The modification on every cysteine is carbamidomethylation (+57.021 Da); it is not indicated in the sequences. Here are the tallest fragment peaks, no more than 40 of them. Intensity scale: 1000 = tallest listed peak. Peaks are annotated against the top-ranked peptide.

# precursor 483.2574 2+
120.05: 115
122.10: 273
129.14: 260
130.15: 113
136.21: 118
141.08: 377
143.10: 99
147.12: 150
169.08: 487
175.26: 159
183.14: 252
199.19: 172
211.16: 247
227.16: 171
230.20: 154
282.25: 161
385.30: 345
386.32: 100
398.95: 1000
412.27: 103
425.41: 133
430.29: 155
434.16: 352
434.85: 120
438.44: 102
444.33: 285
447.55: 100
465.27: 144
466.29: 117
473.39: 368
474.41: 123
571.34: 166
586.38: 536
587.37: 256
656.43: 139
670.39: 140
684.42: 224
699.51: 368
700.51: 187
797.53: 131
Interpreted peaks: 147.12 -> y1+ | 571.34 -> y5+ | 684.42 -> y6+ | 797.53 -> y7+ | 169.08 -> b2+ | 282.25 -> b3+ | 129.14 -> y1-H2O+ | 230.20 -> y2-H3PO4+ | 473.39 -> y5-H3PO4+ | 586.38 -> y6-H3PO4+ | 699.51 -> y7-H3PO4+ | 398.95 -> y8-H3PO4++ | 141.08 -> a2+ | 434.16 -> precursor-H3PO4++ | 587.37 -> y6-H3PO4+ M+1 | 700.51 -> y7-H3PO4+ M+1
What it could be:
- APIISGVT[Phospho]K - 0.85
- APIIS[Phospho]GVTK - 0.15
These differ only in where the modification sits.
Mods: phosphorylation on T8
Monoisotopic mass: 964.4994 Da
Precursor mass error: +0.8 ppm
Matched intensity: 58%
Backbone bonds with an ion: 4 of 8
Organism: Homo sapiens

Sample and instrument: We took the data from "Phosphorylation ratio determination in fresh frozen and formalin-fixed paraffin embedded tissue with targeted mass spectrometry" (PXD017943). Sample: Homo sapiens. Sample details: material: formalin-fixed paraffin-embedded brain tissue; clinical group: normal brain. Measurements were performed with Orbitrap Fusion Lumos as the instrument. Fragment masses are of low resolution, good to about 0.5 m/z.